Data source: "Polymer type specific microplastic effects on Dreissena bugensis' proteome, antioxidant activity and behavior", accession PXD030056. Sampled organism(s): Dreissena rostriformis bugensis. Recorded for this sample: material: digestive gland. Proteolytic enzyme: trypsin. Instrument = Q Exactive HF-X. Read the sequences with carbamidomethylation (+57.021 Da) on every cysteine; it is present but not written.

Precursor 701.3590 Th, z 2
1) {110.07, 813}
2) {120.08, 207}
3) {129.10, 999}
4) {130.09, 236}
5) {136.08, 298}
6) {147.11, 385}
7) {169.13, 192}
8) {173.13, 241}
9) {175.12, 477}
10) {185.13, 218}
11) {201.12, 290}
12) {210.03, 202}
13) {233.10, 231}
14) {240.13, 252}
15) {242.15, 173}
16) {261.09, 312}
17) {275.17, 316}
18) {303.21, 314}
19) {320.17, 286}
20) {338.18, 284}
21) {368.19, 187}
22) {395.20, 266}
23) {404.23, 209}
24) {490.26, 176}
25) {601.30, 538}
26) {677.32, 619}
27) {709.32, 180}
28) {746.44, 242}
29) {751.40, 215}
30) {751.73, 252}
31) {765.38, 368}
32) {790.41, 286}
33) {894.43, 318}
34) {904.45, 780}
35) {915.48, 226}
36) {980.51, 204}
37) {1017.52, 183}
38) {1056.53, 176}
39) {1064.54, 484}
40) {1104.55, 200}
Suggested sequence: SLHGIEGAFSGAGAK
Est. probability: 99%
Other contenders: -
Modified residues: none; Theoretical neutral mass: 1400.7048 Da; Precursor mass error: -1.0 ppm; Explained intensity: 48%; Bond coverage: 8 of 14; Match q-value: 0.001; Neutral mass: 1400.703 Da
Peak identities:
- y1+, 147.11
- y3+, 275.17
- y6+, 490.26
- y10+, 894.43
- y12+, 1064.54
- y13++, 601.30
- b2+, 201.12
- b3+, 338.18
- b4+, 395.20
- b8+, 765.38
- y1-H2O+, 129.10
- y1-NH3+, 130.09
- b3-H2O+, 320.17
- a2+, 173.13
- imm(H), 110.07
- imm(F), 120.08